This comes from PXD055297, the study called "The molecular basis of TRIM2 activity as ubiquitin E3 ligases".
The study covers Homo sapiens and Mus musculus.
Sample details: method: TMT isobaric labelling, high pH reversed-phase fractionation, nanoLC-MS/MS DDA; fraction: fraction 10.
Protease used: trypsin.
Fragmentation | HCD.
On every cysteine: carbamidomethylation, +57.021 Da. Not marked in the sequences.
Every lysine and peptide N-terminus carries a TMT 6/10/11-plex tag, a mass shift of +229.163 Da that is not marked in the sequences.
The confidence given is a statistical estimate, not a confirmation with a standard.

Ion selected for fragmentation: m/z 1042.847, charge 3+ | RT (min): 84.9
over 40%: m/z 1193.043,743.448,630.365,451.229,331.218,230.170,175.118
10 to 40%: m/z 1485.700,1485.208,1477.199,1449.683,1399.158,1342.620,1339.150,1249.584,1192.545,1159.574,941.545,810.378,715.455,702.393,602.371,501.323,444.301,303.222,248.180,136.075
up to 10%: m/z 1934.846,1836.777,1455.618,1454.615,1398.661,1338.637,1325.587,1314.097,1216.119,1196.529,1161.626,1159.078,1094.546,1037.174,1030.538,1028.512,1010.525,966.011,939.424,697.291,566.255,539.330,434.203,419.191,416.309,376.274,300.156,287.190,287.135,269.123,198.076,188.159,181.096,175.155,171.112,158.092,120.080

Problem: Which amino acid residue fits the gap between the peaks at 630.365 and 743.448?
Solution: They sit 113.083 apart, and that matches leucine or isoleucine (L/I) (residue mass 113.084).

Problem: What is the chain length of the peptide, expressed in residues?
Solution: The peptide is 25 residues long.

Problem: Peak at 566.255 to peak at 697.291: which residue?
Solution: Measured gap 131.036 versus residue mass 131.040: a match to methionine (M).

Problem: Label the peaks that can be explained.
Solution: 120.080: immonium F; 136.075: immonium Y; 158.092: y1-NH3+; 171.112: internal-LG; 175.118: y1+; 230.170: cleaved tag; 287.135: y2-NH3+; 300.156: internal-LGE; 303.222: a1+; 331.218: b1+; 416.309: a2+; 419.191: internal-PTYG; 434.203: y3-NH3+; 444.301: b2+; 451.229: y3+; 501.323: b3+; 566.255: y4+; 602.371: a4+; 630.365: b4+; 697.291: y5+; 715.455: a5+; 743.448: b5+; 810.378: y6+; 939.424: y7+; 941.545: b7+; 966.011: b16++; 1037.174: prec-NH3+++; 1094.546: b18++; 1159.078: b19++; 1159.574: b19++ M+1; 1161.626: b9+; 1192.545: y20++; 1196.529: y9+; 1338.637: b22++; 1398.661: y24++; 1399.158: y24++ M+1; 1454.615: y11+; 1455.618: y11+ M+1

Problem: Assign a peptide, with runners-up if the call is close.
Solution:
- TLGEIPTYGLAGNREEQEELMDFER: very strong, 99%

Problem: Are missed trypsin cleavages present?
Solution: The number of missed sites is 1: after R14.

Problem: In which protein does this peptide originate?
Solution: U4/U6.U5 tri-snRNP-associated protein 1 (SART1, O43290, Homo sapiens), residues 562 to 586; number of other genes with the same peptide: 1.